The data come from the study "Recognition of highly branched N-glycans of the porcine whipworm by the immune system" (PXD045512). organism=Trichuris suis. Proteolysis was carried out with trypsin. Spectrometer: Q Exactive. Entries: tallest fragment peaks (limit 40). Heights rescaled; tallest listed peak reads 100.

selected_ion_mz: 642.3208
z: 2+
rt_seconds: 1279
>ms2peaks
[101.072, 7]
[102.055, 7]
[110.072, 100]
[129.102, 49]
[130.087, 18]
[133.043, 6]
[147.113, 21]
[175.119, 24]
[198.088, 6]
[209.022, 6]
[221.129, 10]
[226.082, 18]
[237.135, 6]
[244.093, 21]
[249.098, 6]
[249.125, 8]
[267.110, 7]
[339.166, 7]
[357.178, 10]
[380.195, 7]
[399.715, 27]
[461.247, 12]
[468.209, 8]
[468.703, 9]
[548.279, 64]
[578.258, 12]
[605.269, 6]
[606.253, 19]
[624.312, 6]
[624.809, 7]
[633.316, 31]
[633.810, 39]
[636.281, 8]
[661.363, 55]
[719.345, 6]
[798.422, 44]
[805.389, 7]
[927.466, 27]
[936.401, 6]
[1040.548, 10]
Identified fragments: 175.119 -> y1 +R | 461.247 -> y4 +SAQ | 548.279 -> y5 +S | 661.363 -> y6 +L | 798.422 -> y7 +H | 399.715 -> y7(2+) | 927.466 -> y8 +E | 1040.548 -> y9 +I | 244.093 -> b2 +QD | 357.178 -> b3 +I | 226.082 -> b2-H2O | 339.166 -> b3-H2O | 468.209 -> b4-H2O | 605.269 -> b5-H2O | 606.253 -> b5-NH3 | 805.389 -> b7-H2O | 101.072 -> a1 | 633.316 -> prec-H2O(2+) | 633.810 -> prec-NH3(2+) | 249.098 -> internal EH-H2O | 267.110 -> internal EH | 380.195 -> internal IEH | 102.055 -> E immonium | 110.072 -> H immonium
Interpretation: QDIEHLSSAQR (firm)
Modified residues: none
Formula: C52H86N18O20
Theoretical neutral mass: 1282.6266 Da
Mass error: +0.4 ppm
Explained intensity: 75%
Bonds covered: 7 of 10
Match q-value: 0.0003
Source protein: L-type lectin-like domain-containing protein (M513_05374, A0A085M8X3)
Position in protein: 451-461
Protein's organism: Trichuris suis
Neutral mass: 1282.627 Da
Order not fixed by the main ion series: Q1-D2, S8-Q10